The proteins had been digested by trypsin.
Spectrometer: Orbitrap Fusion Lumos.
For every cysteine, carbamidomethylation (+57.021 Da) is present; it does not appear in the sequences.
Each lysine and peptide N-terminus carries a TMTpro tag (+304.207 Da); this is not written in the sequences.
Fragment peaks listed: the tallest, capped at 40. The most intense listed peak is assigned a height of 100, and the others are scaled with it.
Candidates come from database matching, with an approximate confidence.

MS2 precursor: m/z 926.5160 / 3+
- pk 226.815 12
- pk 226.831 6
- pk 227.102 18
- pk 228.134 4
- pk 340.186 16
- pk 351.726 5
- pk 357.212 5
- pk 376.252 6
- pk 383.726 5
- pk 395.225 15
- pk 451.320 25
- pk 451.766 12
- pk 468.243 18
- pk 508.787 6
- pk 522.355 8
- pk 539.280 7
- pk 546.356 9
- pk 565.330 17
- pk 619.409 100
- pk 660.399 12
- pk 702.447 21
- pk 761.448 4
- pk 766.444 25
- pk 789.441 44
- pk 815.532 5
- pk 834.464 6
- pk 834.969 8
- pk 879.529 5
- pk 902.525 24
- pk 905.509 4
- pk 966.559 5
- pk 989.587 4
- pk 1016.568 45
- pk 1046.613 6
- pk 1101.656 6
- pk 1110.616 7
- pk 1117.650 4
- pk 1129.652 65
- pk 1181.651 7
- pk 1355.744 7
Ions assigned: y1 451.320, y2 522.355, y3 619.409, y4 766.444, y4^2 383.726, y5 879.529, y6 966.559, y8 1110.616, y9 1181.651, b1 376.252, b3 546.356, b4 660.399, b5 789.441, b6 902.525, b7 1016.568, b8 1129.652, b10 1355.744, y4-CH4SO 702.447, y4-CH4SO^2 351.726, y5-CH4SO 815.532, y7-CH4SO 989.587, y8-CH4SO 1046.613, y9-CH4SO 1117.650, a5 761.448, a8 1101.656, internal-PE 227.102, internal-LN 228.134, internal-LPE 340.186, internal-PELQ 468.243, internal-PELQA 539.280
Proposed sequence: AGLNEINLPELQAGSSIM[+15.9949]PAK (0.99)
PTMs: oxidation on M18
Formula: C109[13C]14H207N27[15N]4O38S
Precursor error: -1.0 ppm
Cleavages seen: 16 of 20
Precursor neutral mass: 2776.526 Da